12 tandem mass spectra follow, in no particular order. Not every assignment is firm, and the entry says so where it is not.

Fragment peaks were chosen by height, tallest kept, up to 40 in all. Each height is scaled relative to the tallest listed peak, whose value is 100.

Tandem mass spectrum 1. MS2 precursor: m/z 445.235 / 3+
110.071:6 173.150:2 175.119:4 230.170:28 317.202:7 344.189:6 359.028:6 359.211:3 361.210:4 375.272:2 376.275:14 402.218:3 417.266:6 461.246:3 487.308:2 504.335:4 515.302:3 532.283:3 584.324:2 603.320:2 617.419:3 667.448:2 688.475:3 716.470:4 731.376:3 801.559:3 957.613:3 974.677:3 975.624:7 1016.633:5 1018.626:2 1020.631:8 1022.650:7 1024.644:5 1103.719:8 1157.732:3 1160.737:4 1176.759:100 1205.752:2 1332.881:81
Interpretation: [TMT6plex]-DGLSEAAAQSR, probability 0.90
Modified residues: a TMT 6/10/11-plex tag on the N-terminus
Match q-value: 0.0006
Residues whose order the peaks leave open: D1-G2, S4-E5, A8-S10
Annotated peaks:
110.071 6 none
173.150 2 none
175.119 4 y1
230.170 28 cleaved tag
317.202 7 a1
344.189 6 none
359.028 6 none
359.211 3 none
361.210 4 none
375.272 2 none
376.275 14 none
402.218 3 b2
417.266 6 none
461.246 3 y4
487.308 2 a3
504.335 4 none
515.302 3 b3
532.283 3 y5
584.324 2 b4-H2O
603.320 2 y6
617.419 3 none
667.448 2 none
688.475 3 none
716.470 4 none
731.376 3 b5
801.559 3 none
957.613 3 none
974.677 3 none
975.624 7 none
1016.633 5 none
1018.626 2 none
1020.631 8 none
1022.650 7 none
1024.644 5 none
1103.719 8 none
1157.732 3 none
1160.737 4 none
1176.759 100 none
1205.752 2 none
1332.881 81 none

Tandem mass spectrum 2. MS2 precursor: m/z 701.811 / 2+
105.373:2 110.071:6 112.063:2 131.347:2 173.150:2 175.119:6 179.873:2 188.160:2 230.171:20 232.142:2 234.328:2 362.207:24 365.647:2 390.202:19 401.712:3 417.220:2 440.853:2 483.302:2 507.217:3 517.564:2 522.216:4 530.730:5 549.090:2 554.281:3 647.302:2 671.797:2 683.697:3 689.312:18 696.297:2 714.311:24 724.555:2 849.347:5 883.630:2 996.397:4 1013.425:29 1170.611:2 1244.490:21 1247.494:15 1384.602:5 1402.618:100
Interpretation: [TMT6plex]-C[Carbamidomethyl]PSDC[Carbamidomethyl]HGQGR, probability 0.99
Modified residues: a TMT 6/10/11-plex tag on the N-terminus, carbamidomethylation on C1 and carbamidomethylation on C5
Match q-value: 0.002
Residues whose order the peaks leave open: P2-D4
Annotated peaks:
105.373 2 none
110.071 6 immonium H
112.063 2 none
131.347 2 none
173.150 2 none
175.119 6 y1
179.873 2 none
188.160 2 none
230.171 20 cleaved tag
232.142 2 y2
234.328 2 none
362.207 24 a1
365.647 2 none
390.202 19 b1
401.712 3 none
417.220 2 y4
440.853 2 none
483.302 2 none
507.217 3 y9^2
517.564 2 none
522.216 4 b7^2
530.730 5 none
549.090 2 none
554.281 3 y5
647.302 2 none
671.797 2 none
683.697 3 none
689.312 18 b4
696.297 2 none
714.311 24 y6
724.555 2 none
849.347 5 b5
883.630 2 none
996.397 4 y9-NH3
1013.425 29 y9
1170.611 2 none
1244.490 21 none
1247.494 15 none
1384.602 5 none
1402.618 100 prec

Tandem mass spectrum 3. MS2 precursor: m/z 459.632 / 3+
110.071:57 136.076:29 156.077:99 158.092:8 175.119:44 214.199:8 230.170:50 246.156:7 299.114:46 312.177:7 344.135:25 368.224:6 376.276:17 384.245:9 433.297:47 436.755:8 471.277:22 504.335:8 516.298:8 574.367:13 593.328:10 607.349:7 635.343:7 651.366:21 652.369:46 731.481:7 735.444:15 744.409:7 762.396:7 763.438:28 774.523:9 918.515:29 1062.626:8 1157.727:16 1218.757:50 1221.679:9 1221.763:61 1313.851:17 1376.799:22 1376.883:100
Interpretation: [TMT6plex]-K[TMT6plex]GSAAGAK[TMT6plex], probability 0.90
Modified residues: a TMT 6/10/11-plex tag on the N-terminus, a TMT 6/10/11-plex tag on K1 and a TMT 6/10/11-plex tag on K8
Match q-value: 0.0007
Residues whose order the peaks leave open: K1-S3, G6-A7
Annotated peaks:
110.071 57 none
136.076 29 none
156.077 99 none
158.092 8 none
175.119 44 none
214.199 8 none
230.170 50 cleaved tag
246.156 7 none
299.114 46 none
312.177 7 none
344.135 25 none
368.224 6 none
376.276 17 y1
384.245 9 none
433.297 47 none
436.755 8 none
471.277 22 none
504.335 8 y3
516.298 8 none
574.367 13 none
593.328 10 none
607.349 7 none
635.343 7 none
651.366 21 none
652.369 46 none
731.481 7 b3
735.444 15 none
744.409 7 none
762.396 7 none
763.438 28 none
774.523 9 none
918.515 29 none
1062.626 8 none
1157.727 16 none
1218.757 50 none
1221.679 9 none
1221.763 61 none
1313.851 17 none
1376.799 22 none
1376.883 100 prec

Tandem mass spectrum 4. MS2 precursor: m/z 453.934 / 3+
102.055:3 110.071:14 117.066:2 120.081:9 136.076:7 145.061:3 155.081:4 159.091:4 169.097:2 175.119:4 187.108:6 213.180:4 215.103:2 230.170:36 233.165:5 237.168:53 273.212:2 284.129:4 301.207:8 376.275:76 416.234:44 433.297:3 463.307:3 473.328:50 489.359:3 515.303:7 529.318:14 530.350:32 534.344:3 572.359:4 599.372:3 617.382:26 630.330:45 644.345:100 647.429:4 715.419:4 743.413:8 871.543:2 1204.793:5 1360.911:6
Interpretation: no peptide assigned

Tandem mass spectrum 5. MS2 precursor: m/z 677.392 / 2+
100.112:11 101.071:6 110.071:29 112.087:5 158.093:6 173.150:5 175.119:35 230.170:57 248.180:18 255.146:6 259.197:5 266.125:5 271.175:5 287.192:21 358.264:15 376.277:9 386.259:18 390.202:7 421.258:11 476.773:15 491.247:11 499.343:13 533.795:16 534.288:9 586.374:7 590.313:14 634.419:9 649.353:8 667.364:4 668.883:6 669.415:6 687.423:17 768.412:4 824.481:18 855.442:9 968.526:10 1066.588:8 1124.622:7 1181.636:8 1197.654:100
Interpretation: [TMT6plex]-GVLSTHQNIR, probability 0.99
Modified residues: a TMT 6/10/11-plex tag on the N-terminus
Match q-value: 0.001
Residues whose order the peaks leave open: none
Annotated peaks:
100.112 11 none
101.071 6 immonium Q
110.071 29 immonium H
112.087 5 immonium R-NH3
158.093 6 y1-NH3
173.150 5 none
175.119 35 y1
230.170 57 cleaved tag
248.180 18 none
255.146 6 none
259.197 5 a1
266.125 5 HQ internal
271.175 5 y2-NH3
287.192 21 b1
358.264 15 a2
376.277 9 none
386.259 18 b2
390.202 7 none
421.258 11 none
476.773 15 b7^2
491.247 11 none
499.343 13 b3
533.795 16 b8^2
534.288 9 none
586.374 7 b4
590.313 14 none
634.419 9 none
649.353 8 none
667.364 4 y5
668.883 6 prec-NH3^2
669.415 6 b5-H2O
687.423 17 b5
768.412 4 y6
824.481 18 b6
855.442 9 y7
968.526 10 y8
1066.588 8 b8
1124.622 7 none
1181.636 8 none
1197.654 100 none

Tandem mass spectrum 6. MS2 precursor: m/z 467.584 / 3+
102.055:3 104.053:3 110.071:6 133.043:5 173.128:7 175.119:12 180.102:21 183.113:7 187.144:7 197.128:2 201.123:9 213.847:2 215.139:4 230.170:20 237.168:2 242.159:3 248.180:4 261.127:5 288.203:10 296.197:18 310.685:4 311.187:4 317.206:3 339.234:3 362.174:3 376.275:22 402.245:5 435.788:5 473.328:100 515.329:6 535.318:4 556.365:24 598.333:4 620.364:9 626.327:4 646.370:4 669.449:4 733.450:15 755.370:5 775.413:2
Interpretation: [TMT6plex]-HVC[Carbamidomethyl]EMLVQR, probability 0.90
Modified residues: a TMT 6/10/11-plex tag on the N-terminus and carbamidomethylation on C3
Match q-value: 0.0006
Residues whose order the peaks leave open: H1-C3, V7-Q8
Annotated peaks:
102.055 3 immonium E
104.053 3 immonium M
110.071 6 immonium H
133.043 5 immonium C(cam)
173.128 7 none
175.119 12 y1
180.102 21 none
183.113 7 none
187.144 7 none
197.128 2 none
201.123 9 none
213.847 2 none
215.139 4 none
230.170 20 cleaved tag
237.168 2 none
242.159 3 none
248.180 4 none
261.127 5 none
288.203 10 none
296.197 18 none
310.685 4 none
311.187 4 none
317.206 3 none
339.234 3 a1
362.174 3 none
376.275 22 none
402.245 5 y3
435.788 5 none
473.328 100 none
515.329 6 y4
535.318 4 none
556.365 24 none
598.333 4 a3
620.364 9 none
626.327 4 b3
646.370 4 y5
669.449 4 none
733.450 15 none
755.370 5 b4
775.413 2 y6

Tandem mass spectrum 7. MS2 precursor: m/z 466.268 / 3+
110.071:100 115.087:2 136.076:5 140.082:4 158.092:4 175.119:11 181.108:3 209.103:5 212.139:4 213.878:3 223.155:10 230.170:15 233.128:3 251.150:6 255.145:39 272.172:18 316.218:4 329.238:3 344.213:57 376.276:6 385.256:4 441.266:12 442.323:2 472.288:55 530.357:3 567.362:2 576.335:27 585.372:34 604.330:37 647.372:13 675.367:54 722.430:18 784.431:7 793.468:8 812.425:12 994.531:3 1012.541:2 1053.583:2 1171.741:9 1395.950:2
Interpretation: [TMT6plex]-NPYAHISIPR, probability 0.99
Modified residues: a TMT 6/10/11-plex tag on the N-terminus
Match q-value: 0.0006
Residues whose order the peaks leave open: none
Annotated peaks:
110.071 100 immonium H
115.087 2 none
136.076 5 immonium Y
140.082 4 none
158.092 4 y1-NH3
175.119 11 y1
181.108 3 AH-CO internal
209.103 5 AH internal
212.139 4 none
213.878 3 none
223.155 10 HI-CO internal
230.170 15 cleaved tag
233.128 3 none
251.150 6 HI internal
255.145 39 y2-NH3
272.172 18 y2
316.218 4 a1
329.238 3 none
344.213 57 b1
376.276 6 none
385.256 4 y3
441.266 12 b2
442.323 2 none
472.288 55 y4
530.357 3 none
567.362 2 y5-H2O
576.335 27 a3
585.372 34 y5
604.330 37 b3
647.372 13 a4
675.367 54 b4
722.430 18 y6
784.431 7 a5
793.468 8 y7
812.425 12 b5
994.531 3 b7-H2O
1012.541 2 b7
1053.583 2 y9
1171.741 9 none
1395.950 2 none

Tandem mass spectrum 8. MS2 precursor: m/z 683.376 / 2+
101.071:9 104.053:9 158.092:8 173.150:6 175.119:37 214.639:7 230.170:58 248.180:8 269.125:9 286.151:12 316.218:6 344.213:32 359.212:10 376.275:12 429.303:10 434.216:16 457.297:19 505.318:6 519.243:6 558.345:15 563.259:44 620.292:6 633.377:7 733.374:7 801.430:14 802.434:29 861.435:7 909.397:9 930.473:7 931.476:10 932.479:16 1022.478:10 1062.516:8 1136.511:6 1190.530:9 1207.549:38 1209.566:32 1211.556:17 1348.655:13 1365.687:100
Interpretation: [TMT6plex]-EC[Carbamidomethyl]TIQEK[TMT6plex], probability 0.90
Modified residues: a TMT 6/10/11-plex tag on the N-terminus, carbamidomethylation on C2 and a TMT 6/10/11-plex tag on K7
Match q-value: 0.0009
Residues whose order the peaks leave open: none
Annotated peaks:
101.071 9 immonium Q
104.053 9 none
158.092 8 none
173.150 6 none
175.119 37 none
214.639 7 none
230.170 58 cleaved tag
248.180 8 none
269.125 9 none
286.151 12 none
316.218 6 none
344.213 32 none
359.212 10 b1
376.275 12 y1
429.303 10 none
434.216 16 none
457.297 19 none
505.318 6 y2
519.243 6 b2
558.345 15 none
563.259 44 none
620.292 6 b3
633.377 7 y3
733.374 7 b4
801.430 14 none
802.434 29 none
861.435 7 b5
909.397 9 none
930.473 7 none
931.476 10 none
932.479 16 none
1022.478 10 none
1062.516 8 none
1136.511 6 none
1190.530 9 none
1207.549 38 none
1209.566 32 none
1211.556 17 none
1348.655 13 none
1365.687 100 none

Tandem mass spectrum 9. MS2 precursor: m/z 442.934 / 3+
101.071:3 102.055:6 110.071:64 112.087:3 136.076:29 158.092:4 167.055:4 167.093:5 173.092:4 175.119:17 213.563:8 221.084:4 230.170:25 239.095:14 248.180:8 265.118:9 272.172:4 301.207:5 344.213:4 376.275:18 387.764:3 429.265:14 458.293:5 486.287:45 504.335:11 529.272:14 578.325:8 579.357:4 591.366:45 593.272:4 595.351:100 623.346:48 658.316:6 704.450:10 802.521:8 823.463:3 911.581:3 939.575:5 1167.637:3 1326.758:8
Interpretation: [TMT6plex]-AQGHISQK[TMT6plex], probability 0.99
Modified residues: a TMT 6/10/11-plex tag on the N-terminus and a TMT 6/10/11-plex tag on K8
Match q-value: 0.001
Residues whose order the peaks leave open: none
Annotated peaks:
101.071 3 immonium Q
102.055 6 none
110.071 64 immonium H
112.087 3 none
136.076 29 none
158.092 4 none
167.055 4 none
167.093 5 none
173.092 4 none
175.119 17 none
213.563 8 none
221.084 4 none
230.170 25 cleaved tag
239.095 14 none
248.180 8 none
265.118 9 none
272.172 4 none
301.207 5 b1
344.213 4 y4-NH3^2
376.275 18 y1
387.764 3 none
429.265 14 b2
458.293 5 a3
486.287 45 b3
504.335 11 y2
529.272 14 none
578.325 8 none
579.357 4 none
591.366 45 y3
593.272 4 none
595.351 100 a4
623.346 48 b4
658.316 6 none
704.450 10 y4
802.521 8 none
823.463 3 b6
911.581 3 none
939.575 5 none
1167.637 3 none
1326.758 8 none

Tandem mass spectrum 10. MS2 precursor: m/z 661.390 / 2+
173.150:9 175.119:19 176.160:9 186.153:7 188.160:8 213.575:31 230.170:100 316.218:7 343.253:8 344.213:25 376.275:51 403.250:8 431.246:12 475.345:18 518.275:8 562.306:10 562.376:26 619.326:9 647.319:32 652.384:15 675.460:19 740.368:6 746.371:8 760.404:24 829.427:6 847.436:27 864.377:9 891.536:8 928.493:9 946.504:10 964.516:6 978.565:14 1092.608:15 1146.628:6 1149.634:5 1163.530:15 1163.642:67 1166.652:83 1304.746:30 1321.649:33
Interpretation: [TMT6plex]-NSSELSVK[TMT6plex], probability 0.99
Modified residues: a TMT 6/10/11-plex tag on the N-terminus and a TMT 6/10/11-plex tag on K8
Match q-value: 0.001
Residues whose order the peaks leave open: none
Annotated peaks:
173.150 9 none
175.119 19 none
176.160 9 none
186.153 7 none
188.160 8 none
213.575 31 none
230.170 100 cleaved tag
316.218 7 a1
343.253 8 none
344.213 25 b1
376.275 51 y1
403.250 8 a2
431.246 12 b2
475.345 18 y2
518.275 8 b3
562.306 10 none
562.376 26 y3
619.326 9 a4
647.319 32 b4
652.384 15 prec-H2O^2
675.460 19 y4
740.368 6 none
746.371 8 none
760.404 24 b5
829.427 6 b6-H2O
847.436 27 b6
864.377 9 none
891.536 8 y6
928.493 9 b7-H2O
946.504 10 b7
964.516 6 none
978.565 14 y7
1092.608 15 none
1146.628 6 none
1149.634 5 none
1163.530 15 none
1163.642 67 none
1166.652 83 none
1304.746 30 none
1321.649 33 none

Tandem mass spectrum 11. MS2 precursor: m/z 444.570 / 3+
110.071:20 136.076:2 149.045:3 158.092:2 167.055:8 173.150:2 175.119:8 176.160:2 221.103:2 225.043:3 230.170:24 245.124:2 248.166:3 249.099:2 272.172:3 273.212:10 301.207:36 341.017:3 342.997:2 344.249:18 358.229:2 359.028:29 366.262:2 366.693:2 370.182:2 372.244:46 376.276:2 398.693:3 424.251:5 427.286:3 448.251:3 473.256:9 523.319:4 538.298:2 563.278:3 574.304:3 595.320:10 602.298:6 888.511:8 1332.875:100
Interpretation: [TMT6plex]-HGVM[Oxidation]VDATTR, probability 0.90
Modified residues: a TMT 6/10/11-plex tag on the N-terminus and oxidation on M4
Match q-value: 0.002
Residues whose order the peaks leave open: H1-G2, M4-V5, A7-T9
Annotated peaks:
110.071 20 immonium H
136.076 2 none
149.045 3 none
158.092 2 y1-NH3
167.055 8 none
173.150 2 none
175.119 8 y1
176.160 2 none
221.103 2 none
225.043 3 none
230.170 24 cleaved tag
245.124 2 none
248.166 3 none
249.099 2 none
272.172 3 none
273.212 10 none
301.207 36 none
341.017 3 none
342.997 2 none
344.249 18 none
358.229 2 none
359.028 29 none
366.262 2 none
366.693 2 none
370.182 2 none
372.244 46 none
376.276 2 none
398.693 3 none
424.251 5 b2
427.286 3 none
448.251 3 y4
473.256 9 none
523.319 4 b3
538.298 2 none
563.278 3 y5
574.304 3 none
595.320 10 none
602.298 6 none
888.511 8 none
1332.875 100 none

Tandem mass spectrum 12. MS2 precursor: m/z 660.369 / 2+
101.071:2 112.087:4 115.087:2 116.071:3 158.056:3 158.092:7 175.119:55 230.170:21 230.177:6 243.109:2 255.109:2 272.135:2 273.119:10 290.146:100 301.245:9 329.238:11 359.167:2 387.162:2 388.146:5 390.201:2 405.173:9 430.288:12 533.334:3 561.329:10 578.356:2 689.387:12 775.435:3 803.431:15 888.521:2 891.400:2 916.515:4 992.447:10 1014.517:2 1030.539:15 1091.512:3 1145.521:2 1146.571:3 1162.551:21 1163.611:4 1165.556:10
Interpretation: [TMT6plex]-C[Carbamidomethyl]IVSVAGGATR, probability 0.90
Modified residues: a TMT 6/10/11-plex tag on the N-terminus and carbamidomethylation on C1
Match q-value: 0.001
Residues whose order the peaks leave open: I2-S4, V5-G7, G8-T10
Annotated peaks:
101.071 2 none
112.087 4 immonium R-NH3
115.087 2 none
116.071 3 none
158.056 3 none
158.092 7 y1-NH3
175.119 55 y1
230.170 21 cleaved tag
230.177 6 none
243.109 2 none
255.109 2 none
272.135 2 none
273.119 10 none
290.146 100 none
301.245 9 none
329.238 11 none
359.167 2 none
387.162 2 none
388.146 5 none
390.201 2 b1
405.173 9 none
430.288 12 none
533.334 3 none
561.329 10 none
578.356 2 none
689.387 12 b4
775.435 3 none
803.431 15 none
888.521 2 a7
891.400 2 none
916.515 4 b7
992.447 10 none
1014.517 2 none
1030.539 15 none
1091.512 3 none
1145.521 2 none
1146.571 3 none
1162.551 21 none
1163.611 4 none
1165.556 10 none

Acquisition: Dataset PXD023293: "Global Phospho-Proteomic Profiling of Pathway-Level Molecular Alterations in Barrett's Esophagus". The analysed material came from Homo sapiens. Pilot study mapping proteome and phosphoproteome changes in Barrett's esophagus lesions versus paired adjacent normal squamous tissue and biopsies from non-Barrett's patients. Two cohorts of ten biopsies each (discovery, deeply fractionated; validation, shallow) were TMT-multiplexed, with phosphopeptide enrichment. Peptides were generated by digestion with trypsin. Measured on Q Exactive HF-X. Note that fragments of known charge are reported as if singly charged.